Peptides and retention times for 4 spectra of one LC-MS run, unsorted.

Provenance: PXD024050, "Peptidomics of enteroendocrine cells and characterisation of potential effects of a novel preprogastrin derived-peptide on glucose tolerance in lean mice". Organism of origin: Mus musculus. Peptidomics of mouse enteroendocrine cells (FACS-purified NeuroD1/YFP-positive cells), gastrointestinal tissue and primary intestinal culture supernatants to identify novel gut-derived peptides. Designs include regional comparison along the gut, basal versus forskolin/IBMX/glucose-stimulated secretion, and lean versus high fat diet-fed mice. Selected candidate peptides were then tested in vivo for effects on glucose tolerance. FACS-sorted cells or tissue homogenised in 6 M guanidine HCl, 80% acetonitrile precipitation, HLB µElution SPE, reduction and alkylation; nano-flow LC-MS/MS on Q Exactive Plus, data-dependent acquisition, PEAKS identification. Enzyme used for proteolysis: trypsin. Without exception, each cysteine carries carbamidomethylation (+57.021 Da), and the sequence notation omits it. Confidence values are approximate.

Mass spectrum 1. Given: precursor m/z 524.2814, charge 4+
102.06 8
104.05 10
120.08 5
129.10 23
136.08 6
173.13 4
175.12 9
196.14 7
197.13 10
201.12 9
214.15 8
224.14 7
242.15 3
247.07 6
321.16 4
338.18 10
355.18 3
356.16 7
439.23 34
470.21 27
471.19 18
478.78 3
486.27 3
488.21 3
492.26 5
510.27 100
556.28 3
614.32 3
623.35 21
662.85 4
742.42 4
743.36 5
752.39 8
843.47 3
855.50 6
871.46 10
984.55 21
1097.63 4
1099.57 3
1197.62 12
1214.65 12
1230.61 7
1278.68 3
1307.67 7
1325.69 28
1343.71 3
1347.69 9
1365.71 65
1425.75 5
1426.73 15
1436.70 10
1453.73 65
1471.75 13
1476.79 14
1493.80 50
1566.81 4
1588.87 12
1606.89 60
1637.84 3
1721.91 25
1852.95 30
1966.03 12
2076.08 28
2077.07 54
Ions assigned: [(102.06, "imm. E"), (104.05, "imm. M"), (136.08, "imm. Y"), (175.12, "y1"), (214.15, "a2"), (224.14, "b2-H2O"), (242.15, "b2"), (247.07, "int. MD"), (321.16, "y2-NH3"), (338.18, "y2"), (355.18, "b3-H2O"), (356.16, "b3-NH3"), (439.23, "y3"), (470.21, "b4-H2O"), (471.19, "b4-NH3"), (486.27, "int. SRLE"), (488.21, "b4"), (492.26, "y4-H2O"), (510.27, "y4"), (623.35, "y5"), (662.85, "b11-H2O++"), (752.39, "y6"), (1197.62, "b10-NH3"), (1214.65, "b10"), (1278.68, "y10"), (1325.69, "b11-NH3"), (1347.69, "y11-H2O"), (1365.71, "y11"), (1453.73, "b12-H2O"), (1471.75, "b12"), (1476.79, "y12-NH3"), (1493.80, "y12"), (1588.87, "y13-H2O"), (1606.89, "y13"), (1721.91, "y14"), (1852.95, "y15"), (1966.03, "y16")]
Candidate: QLMDIKSRLEQEIATYR
Certainty: very strong
Eluted at 55.9 min

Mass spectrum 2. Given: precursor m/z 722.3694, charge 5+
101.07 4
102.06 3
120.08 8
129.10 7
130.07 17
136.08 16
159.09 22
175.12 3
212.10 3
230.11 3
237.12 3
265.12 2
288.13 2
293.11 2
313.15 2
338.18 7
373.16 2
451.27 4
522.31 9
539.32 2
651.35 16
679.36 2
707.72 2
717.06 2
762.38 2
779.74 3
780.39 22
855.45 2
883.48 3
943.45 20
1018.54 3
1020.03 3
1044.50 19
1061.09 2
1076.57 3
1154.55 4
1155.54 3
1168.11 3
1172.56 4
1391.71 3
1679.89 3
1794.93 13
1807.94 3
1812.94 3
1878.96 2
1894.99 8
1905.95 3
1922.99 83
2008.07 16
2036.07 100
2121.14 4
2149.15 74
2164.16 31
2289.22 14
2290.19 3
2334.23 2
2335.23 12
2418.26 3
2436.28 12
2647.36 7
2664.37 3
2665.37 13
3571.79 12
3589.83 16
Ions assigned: [(101.07, "imm. Q"), (102.06, "imm. E"), (136.08, "imm. Y"), (159.09, "imm. W"), (175.12, "y1"), (212.10, "int. QT-H2O"), (230.11, "int. QT"), (237.12, "int. TY-CO"), (265.12, "int. TY"), (288.13, "int. WT"), (293.11, "int. YE"), (338.18, "y2"), (451.27, "y3"), (522.31, "y4"), (651.35, "y5"), (679.36, "b18+++"), (717.06, "b19+++"), (762.38, "y6-H2O"), (780.39, "y6"), (855.45, "b22+++"), (943.45, "y7"), (1018.54, "b18++"), (1044.50, "y8"), (1154.55, "y9-H2O"), (1155.54, "y9-NH3"), (1168.11, "b20++"), (1172.56, "y9"), (1679.89, "b15"), (1794.93, "b16"), (1894.99, "a17"), (1905.95, "b17-NH3"), (1922.99, "b17"), (2008.07, "a18"), (2036.07, "b18"), (2149.15, "b19"), (2335.23, "b20"), (2418.26, "b21-H2O"), (2436.28, "b21"), (2647.36, "b23-H2O"), (2665.37, "b23")]
Candidate: DSRPKLPQTLSRGWGDQLIWTQTYEEALYR
Certainty: very strong
Eluted at 61.7 min

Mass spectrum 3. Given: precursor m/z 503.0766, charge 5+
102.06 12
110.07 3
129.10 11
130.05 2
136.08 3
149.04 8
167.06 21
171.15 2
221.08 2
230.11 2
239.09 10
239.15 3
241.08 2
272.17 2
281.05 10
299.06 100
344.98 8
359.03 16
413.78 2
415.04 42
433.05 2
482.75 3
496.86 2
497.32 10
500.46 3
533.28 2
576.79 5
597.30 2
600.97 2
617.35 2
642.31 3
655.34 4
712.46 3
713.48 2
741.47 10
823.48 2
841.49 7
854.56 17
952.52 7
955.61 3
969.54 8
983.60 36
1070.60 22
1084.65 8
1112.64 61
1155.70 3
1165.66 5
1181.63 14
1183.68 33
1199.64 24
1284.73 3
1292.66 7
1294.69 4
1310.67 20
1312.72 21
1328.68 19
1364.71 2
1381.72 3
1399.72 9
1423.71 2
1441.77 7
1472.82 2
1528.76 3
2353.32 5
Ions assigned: [(102.06, "imm. E"), (230.11, "int. TQ"), (272.17, "y2"), (497.32, "y4"), (713.48, "a6"), (741.47, "b6"), (823.48, "y7-H2O"), (841.49, "y7"), (854.56, "b7"), (952.52, "y8-NH3"), (955.61, "a8"), (969.54, "y8"), (983.60, "b8"), (1070.60, "y9"), (1084.65, "a9"), (1112.64, "b9"), (1165.66, "b10-H2O"), (1181.63, "y10-H2O"), (1183.68, "b10"), (1199.64, "y10"), (1284.73, "a11"), (1310.67, "y11-H2O"), (1312.72, "b11"), (1328.68, "y11"), (1381.72, "y12-H2O"), (1399.72, "y12"), (1441.77, "b12"), (1528.76, "y13")]
Candidate: RRLTTIIEEAEETQESKPKPR
Certainty: very strong
Eluted at 34.3 min

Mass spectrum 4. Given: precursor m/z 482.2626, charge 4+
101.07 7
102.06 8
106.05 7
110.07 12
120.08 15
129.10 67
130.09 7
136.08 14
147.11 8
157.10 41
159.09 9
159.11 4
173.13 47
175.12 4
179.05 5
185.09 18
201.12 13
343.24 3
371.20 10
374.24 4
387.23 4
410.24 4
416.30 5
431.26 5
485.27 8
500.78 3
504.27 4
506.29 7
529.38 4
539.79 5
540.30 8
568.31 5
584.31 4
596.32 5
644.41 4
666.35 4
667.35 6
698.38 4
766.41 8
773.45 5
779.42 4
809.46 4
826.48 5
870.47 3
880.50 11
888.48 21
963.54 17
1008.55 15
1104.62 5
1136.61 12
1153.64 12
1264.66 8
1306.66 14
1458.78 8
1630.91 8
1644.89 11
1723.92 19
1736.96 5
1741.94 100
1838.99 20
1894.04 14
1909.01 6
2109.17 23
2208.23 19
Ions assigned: [(101.07, "imm. Q"), (102.06, "imm. E"), (129.10, "y1-H2O"), (130.09, "y1-NH3"), (147.11, "y1"), (157.10, "a2"), (185.09, "b2"), (371.20, "int. KQN"), (387.23, "y6++"), (416.30, "y3"), (529.38, "y4"), (644.41, "y5"), (773.45, "y6"), (870.47, "y7-H2O"), (888.48, "y7"), (1458.78, "y12"), (1644.89, "y14"), (1723.92, "y15-H2O"), (1741.94, "y15"), (1838.99, "y16")]
Candidate: SPPSVKQNSLDEDLIRK
Certainty: very strong
Eluted at 34.8 min